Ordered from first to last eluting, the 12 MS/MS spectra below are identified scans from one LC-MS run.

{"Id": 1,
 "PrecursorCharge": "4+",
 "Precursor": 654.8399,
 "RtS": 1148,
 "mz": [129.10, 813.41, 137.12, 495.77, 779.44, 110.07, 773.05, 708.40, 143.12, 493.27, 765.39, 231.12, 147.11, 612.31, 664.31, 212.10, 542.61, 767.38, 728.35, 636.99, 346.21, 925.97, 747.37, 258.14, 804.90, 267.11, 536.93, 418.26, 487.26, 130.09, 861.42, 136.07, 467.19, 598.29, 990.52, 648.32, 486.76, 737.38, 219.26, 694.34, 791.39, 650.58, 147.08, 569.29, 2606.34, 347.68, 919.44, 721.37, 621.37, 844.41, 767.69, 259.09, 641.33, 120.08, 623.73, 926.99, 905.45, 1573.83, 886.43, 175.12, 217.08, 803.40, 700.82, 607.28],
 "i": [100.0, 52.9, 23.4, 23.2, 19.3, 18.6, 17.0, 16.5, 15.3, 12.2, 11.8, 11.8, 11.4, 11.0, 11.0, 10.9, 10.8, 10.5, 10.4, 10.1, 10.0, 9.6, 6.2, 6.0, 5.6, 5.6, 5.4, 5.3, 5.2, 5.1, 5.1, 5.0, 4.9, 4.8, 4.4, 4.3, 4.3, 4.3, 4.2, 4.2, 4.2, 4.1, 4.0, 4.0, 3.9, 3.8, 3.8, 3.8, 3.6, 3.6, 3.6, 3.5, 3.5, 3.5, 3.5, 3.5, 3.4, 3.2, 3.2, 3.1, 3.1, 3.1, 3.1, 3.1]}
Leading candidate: GIKHEEAPGHRPTTNPNASKFAQK with an M+1 precursor [probable, 90%]
Modified residues: none
Elemental formula: C113H179N37O35
Backbone bonds with an ion: 10 of 23
From protein: Cysteine and glycine-rich protein 1 (CSRP1, P21291)
Fragment annotation:
- y1 +K, 147.11
- y3 +AQ, 346.21
- y4 +F, 493.27
- y5 +K, 621.37
- y6 +S, 708.40
- y7 +A, 779.44
- y9 +PN, 990.52
- y9 2+, 495.77
- y17 2+, 925.97
- y18 3+ +A, 641.33
- y21 3+ +HEE, 773.05
- b6, 694.34
- b6 2+, 347.68
- b7 +A, 765.39
- b15 2+, 813.41
- b15 3+, 542.61
- y1-H2O, 129.10
- y1-NH3, 130.09
- y2-NH3, 258.14
- y9-H2O 2+, 486.76
- y9-NH3 2+, 487.26
- b4-H2O, 418.26
- b7-H2O, 747.37
- b15-NH3 2+, 804.90
- a2, 143.12
- internal NP, 212.10
- internal EE, 259.09
- internal HE, 267.11
- internal HEEA, 467.19
- imm H, 110.07
- imm F, 120.08

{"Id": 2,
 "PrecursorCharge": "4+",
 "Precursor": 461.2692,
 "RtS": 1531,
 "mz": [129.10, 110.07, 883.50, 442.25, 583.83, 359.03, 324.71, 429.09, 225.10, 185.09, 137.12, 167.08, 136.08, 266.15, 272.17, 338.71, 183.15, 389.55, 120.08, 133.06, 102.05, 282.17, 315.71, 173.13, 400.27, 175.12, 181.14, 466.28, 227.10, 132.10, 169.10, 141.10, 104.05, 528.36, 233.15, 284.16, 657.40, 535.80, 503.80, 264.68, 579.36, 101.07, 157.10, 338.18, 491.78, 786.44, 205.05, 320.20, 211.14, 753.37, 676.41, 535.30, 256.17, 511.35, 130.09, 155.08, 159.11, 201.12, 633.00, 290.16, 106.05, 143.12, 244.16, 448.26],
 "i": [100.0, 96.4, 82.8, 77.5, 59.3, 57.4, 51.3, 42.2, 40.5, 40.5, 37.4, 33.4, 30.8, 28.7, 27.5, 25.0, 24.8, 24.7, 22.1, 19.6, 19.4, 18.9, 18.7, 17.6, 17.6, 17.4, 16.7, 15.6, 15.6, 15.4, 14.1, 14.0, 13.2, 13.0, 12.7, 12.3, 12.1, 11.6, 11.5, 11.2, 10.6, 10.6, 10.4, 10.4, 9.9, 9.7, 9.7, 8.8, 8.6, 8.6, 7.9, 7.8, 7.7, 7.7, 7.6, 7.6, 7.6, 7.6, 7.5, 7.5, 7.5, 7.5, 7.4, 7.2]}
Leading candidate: HSLKPLPSVPEEKKPR [confident, 99%]
Modified residues: none
Elemental formula: C83H140N24O23
Backbone bonds with an ion: 14 of 15
From protein: Serine/threonine-protein kinase PAK 2 (PAK2, Q13177)
Fragment annotation:
- y1 +R, 175.12
- y2 +P, 272.17
- y3 +K, 400.27
- y4 +K, 528.36
- y4 2+, 264.68
- y5 +E, 657.40
- y6 +E, 786.44
- y7 +P, 883.50
- y7 2+, 442.25
- y8 2+ +V, 491.78
- y9 2+ +S, 535.30
- y10 2+ +P, 583.83
- y10 3+, 389.55
- b2 +HS, 225.10
- b3 +L, 338.18
- b4 +K, 466.28
- b5 2+ +P, 282.17
- b6 +L, 676.41
- b6 2+, 338.71
- y5-H2O 2+, 320.20
- b4-H2O, 448.26
- internal PS-CO, 157.10
- internal PS-H2O, 167.08
- internal SL-CO, 173.13
- internal PL-CO, 183.15
- internal PS, 185.09
- internal SL, 201.12
- internal PL, 211.14
- internal PE, 227.10
- internal PSV-H2O, 266.15
- internal PSV, 284.16
- imm E, 102.05
- imm H, 110.07

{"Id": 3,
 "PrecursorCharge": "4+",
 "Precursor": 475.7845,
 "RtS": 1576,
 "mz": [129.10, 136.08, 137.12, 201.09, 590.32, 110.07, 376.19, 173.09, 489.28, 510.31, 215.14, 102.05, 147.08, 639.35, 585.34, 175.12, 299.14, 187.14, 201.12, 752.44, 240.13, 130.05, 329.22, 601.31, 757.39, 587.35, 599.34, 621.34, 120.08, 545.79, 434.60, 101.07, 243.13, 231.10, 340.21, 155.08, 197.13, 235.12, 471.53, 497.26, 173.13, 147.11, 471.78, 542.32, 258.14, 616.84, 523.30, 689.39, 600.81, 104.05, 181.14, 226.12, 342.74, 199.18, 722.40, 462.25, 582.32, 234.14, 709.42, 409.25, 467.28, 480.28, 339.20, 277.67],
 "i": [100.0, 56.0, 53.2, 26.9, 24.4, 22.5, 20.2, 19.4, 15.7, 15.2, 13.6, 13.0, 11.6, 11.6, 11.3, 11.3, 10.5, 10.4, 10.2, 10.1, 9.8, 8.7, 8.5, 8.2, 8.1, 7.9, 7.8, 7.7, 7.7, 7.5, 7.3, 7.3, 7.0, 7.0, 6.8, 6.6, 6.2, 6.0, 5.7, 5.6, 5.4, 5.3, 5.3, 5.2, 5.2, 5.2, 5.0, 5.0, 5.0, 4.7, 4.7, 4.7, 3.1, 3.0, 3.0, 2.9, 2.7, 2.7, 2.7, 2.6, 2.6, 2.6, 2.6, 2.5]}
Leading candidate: KEILDKKVEKVTISNR [confident, 99%]
Modified residues: none
Elemental formula: C83H150N24O26
Backbone bonds with an ion: 10 of 15
Fragment annotation:
- y1 +R, 175.12
- y3 +SN, 376.19
- y4 +I, 489.28
- y5 +T, 590.32
- y6 +V, 689.39
- y7 2+ +K, 409.25
- y9 2+ +VE, 523.30
- y10 2+ +K, 587.35
- y11 3+ +K, 434.60
- b2 +KE, 258.14
- b5 +ILD, 599.34
- b9 2+, 542.32
- b2-H2O, 240.13
- b4-NH3, 467.28
- b4-NH3 2+, 234.14
- b5-NH3, 582.32
- b6-H2O, 709.42
- precursor-NH3 4+, 471.53
- internal KVT, 329.22
- imm E, 102.05
- precursor-NH3 4+ 13C, 471.78

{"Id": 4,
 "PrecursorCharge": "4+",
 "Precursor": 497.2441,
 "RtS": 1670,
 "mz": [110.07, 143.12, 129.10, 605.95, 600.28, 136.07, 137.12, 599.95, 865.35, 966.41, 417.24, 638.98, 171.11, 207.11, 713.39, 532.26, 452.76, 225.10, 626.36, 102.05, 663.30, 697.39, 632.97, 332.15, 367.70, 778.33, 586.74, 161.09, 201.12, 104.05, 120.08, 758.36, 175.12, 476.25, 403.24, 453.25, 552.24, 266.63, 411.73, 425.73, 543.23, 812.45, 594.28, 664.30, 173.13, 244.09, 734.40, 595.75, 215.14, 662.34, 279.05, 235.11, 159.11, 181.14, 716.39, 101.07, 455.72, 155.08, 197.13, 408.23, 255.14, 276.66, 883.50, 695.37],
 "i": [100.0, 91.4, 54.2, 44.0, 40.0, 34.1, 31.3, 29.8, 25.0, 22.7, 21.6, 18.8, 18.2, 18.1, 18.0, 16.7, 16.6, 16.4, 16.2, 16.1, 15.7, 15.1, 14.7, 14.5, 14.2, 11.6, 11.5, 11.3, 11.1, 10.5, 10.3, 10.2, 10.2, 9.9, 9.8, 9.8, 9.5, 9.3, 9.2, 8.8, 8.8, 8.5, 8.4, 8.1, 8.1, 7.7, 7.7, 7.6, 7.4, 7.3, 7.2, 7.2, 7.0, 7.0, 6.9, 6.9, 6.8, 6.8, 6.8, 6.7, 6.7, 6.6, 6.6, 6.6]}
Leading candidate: AVGRLEAVSHTSDMHRGY [confident, 99%]
Modified residues: none
Elemental formula: C83H132N28O27S
Backbone bonds with an ion: 11 of 17
From protein: Adenylyl cyclase-associated protein 1 (CAP1, Q01518)
Fragment annotation:
- y4, 532.26
- y4 2+, 266.63
- y5 +M, 663.30
- y5 2+, 332.15
- y6 +D, 778.33
- y7 +S, 865.35
- y8 +T, 966.41
- y9 2+ +H, 552.24
- y10 2+ +S, 595.75
- y16 3+, 605.95
- y17 3+ +V, 638.98
- b2 +AV, 171.11
- b6, 626.36
- b7 +A, 697.39
- b9 +VS, 883.50
- b13 2+, 662.34
- y9-H2O 2+, 543.23
- y10-H2O 2+, 586.74
- a2, 143.12
- internal SH, 225.10
- imm E, 102.05
- imm M, 104.05
- imm H, 110.07
- imm Y, 136.07

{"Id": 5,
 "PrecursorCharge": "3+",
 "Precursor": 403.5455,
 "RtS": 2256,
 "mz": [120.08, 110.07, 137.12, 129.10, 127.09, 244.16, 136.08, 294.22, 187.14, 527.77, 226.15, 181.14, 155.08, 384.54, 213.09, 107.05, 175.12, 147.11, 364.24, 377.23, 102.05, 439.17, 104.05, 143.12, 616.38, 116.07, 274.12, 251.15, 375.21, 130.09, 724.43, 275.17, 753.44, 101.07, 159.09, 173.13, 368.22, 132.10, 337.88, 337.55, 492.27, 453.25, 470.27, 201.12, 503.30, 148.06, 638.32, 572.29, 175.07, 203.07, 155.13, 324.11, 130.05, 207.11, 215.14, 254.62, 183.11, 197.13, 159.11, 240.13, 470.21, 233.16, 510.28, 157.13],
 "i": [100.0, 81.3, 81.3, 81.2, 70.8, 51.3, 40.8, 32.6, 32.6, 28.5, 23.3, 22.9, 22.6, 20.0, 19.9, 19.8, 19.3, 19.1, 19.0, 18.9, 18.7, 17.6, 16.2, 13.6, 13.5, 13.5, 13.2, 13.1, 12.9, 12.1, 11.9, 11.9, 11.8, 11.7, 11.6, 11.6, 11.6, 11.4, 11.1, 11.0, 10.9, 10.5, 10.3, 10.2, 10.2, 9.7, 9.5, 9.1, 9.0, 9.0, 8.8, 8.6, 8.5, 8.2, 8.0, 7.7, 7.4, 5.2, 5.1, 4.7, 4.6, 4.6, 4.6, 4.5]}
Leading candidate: GPDWHLKMPK [confident, 99%]
Modified residues: none
Elemental formula: C56H85N15O13S
Backbone bonds with an ion: 9 of 9
From protein: Neuroblast differentiation-associated protein AHNAK (AHNAK, Q09666)
Fragment annotation:
- y1 +K, 147.11
- y2 +P, 244.16
- y3 +M, 375.21
- y4 +K, 503.30
- y5 +L, 616.38
- y6 +H, 753.44
- y6 2+, 377.23
- y7 2+ +W, 470.27
- y8 2+ +D, 527.77
- y9 3+ +P, 384.54
- b2 +GP, 155.08
- y1-H2O, 129.10
- y1-NH3, 130.09
- y2-H2O, 226.15
- a2, 127.09
- internal DWH, 439.17
- internal HLKM, 510.28
- imm M, 104.05
- imm H, 110.07
- imm W, 159.09

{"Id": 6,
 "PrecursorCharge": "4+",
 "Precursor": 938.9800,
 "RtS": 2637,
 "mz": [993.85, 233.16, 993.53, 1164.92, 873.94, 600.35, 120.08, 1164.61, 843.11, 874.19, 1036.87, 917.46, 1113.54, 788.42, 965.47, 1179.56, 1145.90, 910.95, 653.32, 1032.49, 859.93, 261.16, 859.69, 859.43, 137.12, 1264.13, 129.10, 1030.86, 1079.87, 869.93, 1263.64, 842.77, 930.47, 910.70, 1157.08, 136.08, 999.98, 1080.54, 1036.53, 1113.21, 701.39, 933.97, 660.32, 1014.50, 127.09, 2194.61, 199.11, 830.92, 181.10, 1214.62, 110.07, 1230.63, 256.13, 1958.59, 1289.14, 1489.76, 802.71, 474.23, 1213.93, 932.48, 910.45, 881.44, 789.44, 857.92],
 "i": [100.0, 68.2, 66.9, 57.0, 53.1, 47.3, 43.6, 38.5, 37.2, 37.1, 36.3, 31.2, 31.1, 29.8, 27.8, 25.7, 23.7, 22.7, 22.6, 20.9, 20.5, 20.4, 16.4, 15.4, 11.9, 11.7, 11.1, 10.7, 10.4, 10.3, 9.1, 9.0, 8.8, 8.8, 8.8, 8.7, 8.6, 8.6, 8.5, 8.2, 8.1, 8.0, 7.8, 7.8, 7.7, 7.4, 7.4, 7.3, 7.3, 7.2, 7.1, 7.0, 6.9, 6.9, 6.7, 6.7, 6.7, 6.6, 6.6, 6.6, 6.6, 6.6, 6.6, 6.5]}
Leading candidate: IFGPTEEPQNIPKRTNPPGGKGSGIFDESTPVQTR with an M+1 precursor [probable, 90%]
Modified residues: none
Elemental formula: C164H259N47O54
Backbone bonds with an ion: 14 of 34
From protein: Jupiter microtubule associated homolog 2 (JPT2, Q9H910)
Fragment annotation:
- y5, 600.35
- y6 +T, 701.39
- y7 +S, 788.42
- y8 +E, 917.46
- y9 +D, 1032.49
- y10 +F, 1179.56
- y19 2+, 965.47
- y24 2+, 1263.64
- y24 3+, 842.77
- y28 2+, 1489.76
- y29 3+ +E, 1036.53
- y31 3+ +TE, 1113.21
- y34 4+ +FGP, 910.45
- b2 +IF, 261.16
- b24 2+, 1230.63
- y16-H2O 2+, 830.92
- y17-H2O 2+, 859.43
- a2, 233.16
- internal PT-H2O, 181.10
- internal PT, 199.11
- internal GPT, 256.13
- imm F, 120.08
- y24 3+ 13C, 843.11
- y17-H2O 2+ 13C, 859.93
- y34 4+ 13C, 910.70
- y34 4+ 13C2, 910.95
- y29 3+ 13C, 1036.87
- y31 3+ 13C, 1113.54

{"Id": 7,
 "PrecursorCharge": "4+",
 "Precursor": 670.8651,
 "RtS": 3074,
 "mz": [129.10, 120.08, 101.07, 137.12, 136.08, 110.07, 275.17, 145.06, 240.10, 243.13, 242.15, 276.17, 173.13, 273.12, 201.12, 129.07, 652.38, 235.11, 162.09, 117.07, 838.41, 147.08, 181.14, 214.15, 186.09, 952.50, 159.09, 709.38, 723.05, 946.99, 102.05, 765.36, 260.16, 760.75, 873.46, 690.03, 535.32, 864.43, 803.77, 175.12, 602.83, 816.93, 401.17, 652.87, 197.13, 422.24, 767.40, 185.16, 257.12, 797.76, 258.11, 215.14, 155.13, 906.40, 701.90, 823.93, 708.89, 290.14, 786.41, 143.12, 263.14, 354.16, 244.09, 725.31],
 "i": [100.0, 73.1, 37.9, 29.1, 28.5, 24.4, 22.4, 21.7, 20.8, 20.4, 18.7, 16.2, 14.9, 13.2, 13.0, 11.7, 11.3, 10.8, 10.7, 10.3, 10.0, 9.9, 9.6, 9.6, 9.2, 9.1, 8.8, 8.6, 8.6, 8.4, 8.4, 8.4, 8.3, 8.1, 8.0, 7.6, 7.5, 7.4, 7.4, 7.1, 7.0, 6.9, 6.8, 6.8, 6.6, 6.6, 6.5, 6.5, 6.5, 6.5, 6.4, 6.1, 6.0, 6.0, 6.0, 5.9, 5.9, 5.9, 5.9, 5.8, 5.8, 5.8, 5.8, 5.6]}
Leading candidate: SGQQIVGPPRKKSPNELVDDLFKGA [confident, 99%]
Modified residues: none
Elemental formula: C118H194N34O37
Backbone bonds with an ion: 12 of 24
From protein: NSFL1 cofactor p47 (NSFL1C, Q9UNZ2)
Fragment annotation:
- y2 +GA, 147.08
- y3 +K, 275.17
- y4 +F, 422.24
- y5 +L, 535.32
- y7 +DD, 765.36
- y8 +V, 864.43
- y19 3+, 690.03
- y20 3+ +V, 723.05
- y21 3+ +I, 760.75
- y22 4+ +Q, 602.83
- b2 +SG, 145.06
- b3 +Q, 273.12
- b4 +Q, 401.17
- b8, 767.40
- y2-H2O, 129.07
- a2, 117.07
- imm Q, 101.07
- imm E, 102.05
- imm F, 120.08

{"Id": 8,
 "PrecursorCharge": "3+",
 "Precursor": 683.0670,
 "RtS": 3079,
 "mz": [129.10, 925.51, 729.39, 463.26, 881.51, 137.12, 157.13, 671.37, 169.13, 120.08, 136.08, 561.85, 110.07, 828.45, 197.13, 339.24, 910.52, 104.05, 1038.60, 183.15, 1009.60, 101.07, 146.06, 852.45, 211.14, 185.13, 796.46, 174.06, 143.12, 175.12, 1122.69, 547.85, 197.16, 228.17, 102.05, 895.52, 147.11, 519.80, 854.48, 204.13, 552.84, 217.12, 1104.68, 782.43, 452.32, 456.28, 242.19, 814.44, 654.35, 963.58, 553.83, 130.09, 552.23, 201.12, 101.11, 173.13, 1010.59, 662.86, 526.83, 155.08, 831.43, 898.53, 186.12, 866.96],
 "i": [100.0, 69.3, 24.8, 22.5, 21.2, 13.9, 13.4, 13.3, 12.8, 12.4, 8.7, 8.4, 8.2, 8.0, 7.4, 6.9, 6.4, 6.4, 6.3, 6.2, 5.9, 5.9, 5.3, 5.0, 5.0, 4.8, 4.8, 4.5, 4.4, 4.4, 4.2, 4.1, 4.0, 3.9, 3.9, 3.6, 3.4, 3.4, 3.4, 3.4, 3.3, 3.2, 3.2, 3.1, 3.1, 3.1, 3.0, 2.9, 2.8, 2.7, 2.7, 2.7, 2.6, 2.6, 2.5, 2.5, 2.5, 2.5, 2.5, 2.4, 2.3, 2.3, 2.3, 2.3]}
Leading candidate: KVLDSGAPIKIPVGPETLGR [probable, 90%]
Modified residues: none
Elemental formula: C92H159N25O27
Backbone bonds with an ion: 9 of 19
From protein: ATP synthase F(1) complex subunit beta, mitochondrial (ATP5F1B, P06576)
Fragment annotation:
- y1 +R, 175.12
- y7, 729.39
- y8 +V, 828.45
- y9 +P, 925.51
- y9 2+, 463.26
- y10 +I, 1038.60
- y10 2+, 519.80
- y16 2+, 796.46
- y18 2+ +LD, 910.52
- b2 +KV, 228.17
- b4 +LD, 456.28
- b7 +SGA, 671.37
- b9 +PI, 881.51
- b10 +K, 1009.60
- b11 +I, 1122.69
- b11 2+, 561.85
- b2-NH3, 211.14
- b7-NH3, 654.35
- b11-H2O, 1104.68
- b11-H2O 2+, 552.84
- a1, 101.11
- internal GP, 155.08
- internal PV-CO, 169.13
- internal PV, 197.13
- internal IK, 242.19
- internal PIK, 339.24
- internal PIKI, 452.32
- imm E, 102.05

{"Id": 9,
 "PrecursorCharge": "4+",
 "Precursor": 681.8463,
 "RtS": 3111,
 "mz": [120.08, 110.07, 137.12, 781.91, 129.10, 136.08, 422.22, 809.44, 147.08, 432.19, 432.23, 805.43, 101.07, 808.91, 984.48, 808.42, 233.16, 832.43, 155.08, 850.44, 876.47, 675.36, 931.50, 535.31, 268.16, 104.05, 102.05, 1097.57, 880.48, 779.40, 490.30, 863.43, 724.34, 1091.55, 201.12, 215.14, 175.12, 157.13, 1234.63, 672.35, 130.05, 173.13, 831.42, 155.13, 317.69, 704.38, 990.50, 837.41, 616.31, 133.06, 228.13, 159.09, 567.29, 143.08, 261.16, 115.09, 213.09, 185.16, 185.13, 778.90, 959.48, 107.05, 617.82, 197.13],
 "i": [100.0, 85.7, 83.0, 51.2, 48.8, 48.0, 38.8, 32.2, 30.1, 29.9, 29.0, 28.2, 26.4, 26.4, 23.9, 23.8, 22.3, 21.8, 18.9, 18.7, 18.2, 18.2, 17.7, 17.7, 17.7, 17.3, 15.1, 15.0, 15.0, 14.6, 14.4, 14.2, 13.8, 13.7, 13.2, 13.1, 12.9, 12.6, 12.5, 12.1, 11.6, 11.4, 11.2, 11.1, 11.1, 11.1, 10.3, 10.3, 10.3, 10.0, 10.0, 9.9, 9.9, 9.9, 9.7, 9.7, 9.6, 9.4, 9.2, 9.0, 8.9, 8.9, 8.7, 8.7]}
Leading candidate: RQHIVNDMNPGNLHLFINAYNSR with an M+1 precursor [probable, 90%]
Modified residues: none
Elemental formula: C118H183N39O34S
Backbone bonds with an ion: 11 of 22
From protein: Protein NDRG1 (NDRG1, Q92597)
Fragment annotation:
- y1 +R, 175.12
- y6, 724.34
- y7 +I, 837.41
- y8 +F, 984.48
- y9 +L, 1097.57
- y10 +H, 1234.63
- y10 2+, 617.82
- y14 2+, 808.42
- b3 +RQH, 422.22
- b4 +I, 535.31
- b4 2+, 268.16
- b5 2+ +V, 317.69
- b7 +ND, 863.43
- b7 2+, 432.23
- b22 3+, 850.44
- imm Q, 101.07
- imm M, 104.05
- imm H, 110.07
- imm F, 120.08
- imm Y, 136.08

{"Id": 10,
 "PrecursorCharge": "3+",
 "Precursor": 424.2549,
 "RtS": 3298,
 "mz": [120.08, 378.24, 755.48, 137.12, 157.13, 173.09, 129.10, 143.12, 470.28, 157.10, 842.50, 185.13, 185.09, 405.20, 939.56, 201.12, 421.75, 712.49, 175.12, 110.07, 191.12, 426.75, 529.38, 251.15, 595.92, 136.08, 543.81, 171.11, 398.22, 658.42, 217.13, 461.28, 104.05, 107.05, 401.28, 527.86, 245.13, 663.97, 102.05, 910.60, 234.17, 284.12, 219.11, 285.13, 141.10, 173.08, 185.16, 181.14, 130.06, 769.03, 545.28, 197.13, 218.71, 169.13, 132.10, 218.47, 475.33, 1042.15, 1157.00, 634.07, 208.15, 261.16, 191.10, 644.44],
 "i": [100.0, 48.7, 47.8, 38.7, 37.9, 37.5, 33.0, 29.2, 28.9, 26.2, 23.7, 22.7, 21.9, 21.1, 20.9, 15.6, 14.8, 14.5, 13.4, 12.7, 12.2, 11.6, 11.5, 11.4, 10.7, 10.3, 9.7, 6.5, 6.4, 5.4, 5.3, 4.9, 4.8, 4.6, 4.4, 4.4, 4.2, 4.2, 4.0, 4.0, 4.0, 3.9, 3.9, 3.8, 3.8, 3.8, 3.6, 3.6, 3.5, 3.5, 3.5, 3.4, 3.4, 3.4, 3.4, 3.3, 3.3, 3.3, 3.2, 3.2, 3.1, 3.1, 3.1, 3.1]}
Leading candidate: LAFPSPEKLLR [confident, 99%]
Modified residues: none
Elemental formula: C60H99N15O15
Backbone bonds with an ion: 8 of 10
From protein: Ran GTPase-activating protein 1 (RANGAP1, P46060)
Fragment annotation:
- y1 +R, 175.12
- y3 +LL, 401.28
- y4 +K, 529.38
- y5 +E, 658.42
- y6 +P, 755.48
- y6 2+, 378.24
- y7 +S, 842.50
- y7 2+, 421.75
- y8 +P, 939.56
- y8 2+, 470.28
- y9 2+ +F, 543.81
- b2 +LA, 185.13
- y8-H2O 2+, 461.28
- a2, 157.13
- internal PS-CO, 157.10
- internal PS, 185.09
- internal AF-CO, 191.12
- internal FP-CO, 217.13
- internal AF, 219.11
- internal FP, 245.13
- imm E, 102.05
- imm F, 120.08

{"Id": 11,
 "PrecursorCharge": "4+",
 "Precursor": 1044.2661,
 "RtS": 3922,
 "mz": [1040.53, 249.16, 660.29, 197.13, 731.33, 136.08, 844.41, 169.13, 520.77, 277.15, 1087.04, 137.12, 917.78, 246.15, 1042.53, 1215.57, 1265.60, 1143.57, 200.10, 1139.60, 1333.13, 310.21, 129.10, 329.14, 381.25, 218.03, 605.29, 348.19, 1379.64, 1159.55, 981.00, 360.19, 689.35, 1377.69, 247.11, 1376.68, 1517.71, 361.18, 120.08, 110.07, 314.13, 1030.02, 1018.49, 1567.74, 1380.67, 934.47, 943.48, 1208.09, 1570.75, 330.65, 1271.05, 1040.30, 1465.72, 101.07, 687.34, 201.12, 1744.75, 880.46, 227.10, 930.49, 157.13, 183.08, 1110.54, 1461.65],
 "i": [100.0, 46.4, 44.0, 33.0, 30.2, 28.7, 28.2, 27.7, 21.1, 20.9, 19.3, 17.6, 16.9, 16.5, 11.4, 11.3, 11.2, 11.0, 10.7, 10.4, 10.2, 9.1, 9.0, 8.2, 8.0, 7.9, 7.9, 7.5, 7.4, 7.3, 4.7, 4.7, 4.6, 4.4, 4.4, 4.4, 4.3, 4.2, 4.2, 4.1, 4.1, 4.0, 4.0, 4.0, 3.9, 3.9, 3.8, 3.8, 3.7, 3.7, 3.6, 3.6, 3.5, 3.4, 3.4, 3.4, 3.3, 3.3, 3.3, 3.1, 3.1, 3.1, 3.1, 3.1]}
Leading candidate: YIAQEPGNYEVSIKFNDEHIPESPYLVPVIAPSDDAR with an M+1 precursor [probable, 90%]
Modified residues: none
Elemental formula: C189H282N46O61
Backbone bonds with an ion: 12 of 36
From protein: Filamin-B (FLNB, O75369)
Fragment annotation:
- y2 +AR, 246.15
- y3 +D, 361.18
- y6 +PSD, 660.29
- y6 2+, 330.65
- y7 +A, 731.33
- y8 +I, 844.41
- y9 +V, 943.48
- y10 +P, 1040.53
- y10 2+, 520.77
- y11 +V, 1139.60
- b2 +YI, 277.15
- b3 +A, 348.19
- b5 +QE, 605.29
- b24 2+, 1379.64
- b26 2+ +YL, 1517.71
- b29 3+ +VPV, 1110.54
- y19-NH3 2+, 1030.02
- a2, 249.16
- internal VP-CO, 169.13
- internal VP, 197.13
- internal AQ, 200.10
- internal SI, 201.12
- internal EP, 227.10
- internal LVP, 310.21
- internal PES, 314.13
- internal AQE, 329.14
- internal PVIA, 381.25
- internal PESPYL, 687.34
- imm Q, 101.07
- imm H, 110.07
- imm F, 120.08
- imm Y, 136.08

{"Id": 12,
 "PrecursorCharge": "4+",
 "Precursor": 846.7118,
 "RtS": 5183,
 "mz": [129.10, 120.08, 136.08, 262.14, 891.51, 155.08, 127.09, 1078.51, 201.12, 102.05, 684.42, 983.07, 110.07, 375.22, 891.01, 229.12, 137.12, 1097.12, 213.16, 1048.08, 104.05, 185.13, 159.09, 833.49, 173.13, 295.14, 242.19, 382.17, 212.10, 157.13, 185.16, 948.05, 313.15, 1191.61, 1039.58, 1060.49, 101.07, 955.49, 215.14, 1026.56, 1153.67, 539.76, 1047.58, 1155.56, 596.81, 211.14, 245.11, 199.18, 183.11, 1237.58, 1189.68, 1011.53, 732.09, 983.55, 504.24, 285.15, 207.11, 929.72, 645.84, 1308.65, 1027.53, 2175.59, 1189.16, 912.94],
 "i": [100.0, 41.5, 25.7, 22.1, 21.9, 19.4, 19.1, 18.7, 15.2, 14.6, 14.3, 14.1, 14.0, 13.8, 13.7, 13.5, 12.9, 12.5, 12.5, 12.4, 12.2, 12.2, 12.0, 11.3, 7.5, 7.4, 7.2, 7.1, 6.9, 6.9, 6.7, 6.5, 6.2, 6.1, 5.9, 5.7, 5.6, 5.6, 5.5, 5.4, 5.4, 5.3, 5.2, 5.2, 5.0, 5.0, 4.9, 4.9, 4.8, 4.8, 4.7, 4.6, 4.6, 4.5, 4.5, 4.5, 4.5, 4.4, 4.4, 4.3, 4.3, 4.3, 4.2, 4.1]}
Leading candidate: GPGTSFEFALAIVEALN[Deamidated]GKEVAAQVKAPLVLKD [probable, 90%]
Modified residues: deamidation on N17
Elemental formula: C155H251N37O47
Backbone bonds with an ion: 13 of 32
From protein: Parkinson disease protein 7 (PARK7, Q99497)
Fragment annotation:
- y2 +KD, 262.14
- y3 +L, 375.22
- y6 +PLV, 684.42
- y16 2+, 833.49
- y17 2+ +N[Deamidated], 891.01
- y19 2+ +AL, 983.07
- y20 2+ +E, 1047.58
- y21 2+ +V, 1097.12
- y22 2+ +I, 1153.67
- y23 2+ +A, 1189.16
- b2 +GP, 155.08
- b3 +G, 212.10
- b4 +T, 313.15
- b11, 1078.51
- b12 +I, 1191.61
- y2-NH3, 245.11
- b4-H2O, 295.14
- b5-H2O, 382.17
- b11-H2O, 1060.49
- a2, 127.09
- a4, 285.15
- imm Q, 101.07
- imm E, 102.05
- imm F, 120.08
- y20 2+ 13C, 1048.08

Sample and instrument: The sample is from Homo sapiens. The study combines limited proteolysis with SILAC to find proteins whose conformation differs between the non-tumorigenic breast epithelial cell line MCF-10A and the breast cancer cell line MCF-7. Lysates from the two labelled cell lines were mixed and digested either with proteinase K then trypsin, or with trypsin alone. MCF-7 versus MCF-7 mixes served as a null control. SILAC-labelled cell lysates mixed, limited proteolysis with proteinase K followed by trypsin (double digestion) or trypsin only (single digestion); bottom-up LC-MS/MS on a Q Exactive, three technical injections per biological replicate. Experimental condition: material: cell lysate; method: SILAC, Q Exactive; silac pair: MCF-10A vs MCF-7. Note that fragmentation was by HCD.